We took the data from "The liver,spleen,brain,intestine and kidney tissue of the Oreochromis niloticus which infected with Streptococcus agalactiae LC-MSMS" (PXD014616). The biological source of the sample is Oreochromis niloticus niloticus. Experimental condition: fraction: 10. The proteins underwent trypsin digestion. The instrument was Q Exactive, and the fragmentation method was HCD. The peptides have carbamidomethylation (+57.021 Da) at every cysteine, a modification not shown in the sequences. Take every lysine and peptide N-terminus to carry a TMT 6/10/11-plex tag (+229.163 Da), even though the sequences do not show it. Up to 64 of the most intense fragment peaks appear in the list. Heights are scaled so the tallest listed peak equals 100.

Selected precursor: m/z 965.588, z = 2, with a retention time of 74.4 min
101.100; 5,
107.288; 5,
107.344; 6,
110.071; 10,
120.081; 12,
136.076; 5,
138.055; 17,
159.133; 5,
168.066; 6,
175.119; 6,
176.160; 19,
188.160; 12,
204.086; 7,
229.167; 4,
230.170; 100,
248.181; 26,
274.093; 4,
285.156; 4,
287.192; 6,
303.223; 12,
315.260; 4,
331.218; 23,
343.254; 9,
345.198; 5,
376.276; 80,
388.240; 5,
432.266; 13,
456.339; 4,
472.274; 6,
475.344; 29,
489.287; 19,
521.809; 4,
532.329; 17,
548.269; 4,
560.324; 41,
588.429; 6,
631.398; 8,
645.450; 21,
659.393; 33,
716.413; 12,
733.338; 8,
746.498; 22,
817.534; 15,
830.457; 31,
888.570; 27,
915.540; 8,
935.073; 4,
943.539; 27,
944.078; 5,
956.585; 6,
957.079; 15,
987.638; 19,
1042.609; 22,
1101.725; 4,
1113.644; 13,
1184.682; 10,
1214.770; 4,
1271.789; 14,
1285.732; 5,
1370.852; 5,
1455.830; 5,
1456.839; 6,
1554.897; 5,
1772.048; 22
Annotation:
376.28: y1
475.34: y2
588.43: y3
645.45: y4
746.50: y5
817.53: y6
888.57: y7
987.64: y8
1214.77: y10
1271.79: y11
1370.85: y12
331.22: b1
432.27: b2
489.29: b3
560.32: b4
659.39: b5
716.41: b6
830.46: b7
943.54: b8
1042.61: b9
1113.64: b10
1184.68: b11
1285.73: b12
1455.83: b14
1554.90: b15
303.22: a1
532.33: a4
631.40: a5
915.54: a8
956.59: parent-H2O 2+
957.08: parent-NH3 2+
285.16: internal-GNI
230.17: cleaved tag
1456.84: b14 isotope
Assignment: TTGAVGNIVAATGLVK
How sure: confident
Elemental formula: C80[13C]8H154N20[15N]2O25
Monoisotopic mass: 1929.1665 Da
Matched intensity: 74%
Protein: Synuclein, beta (SNCB, A0A669EGY0)
Residues: 55-70
Observed mass: 1929.161 Da
Stretches of unproven order: none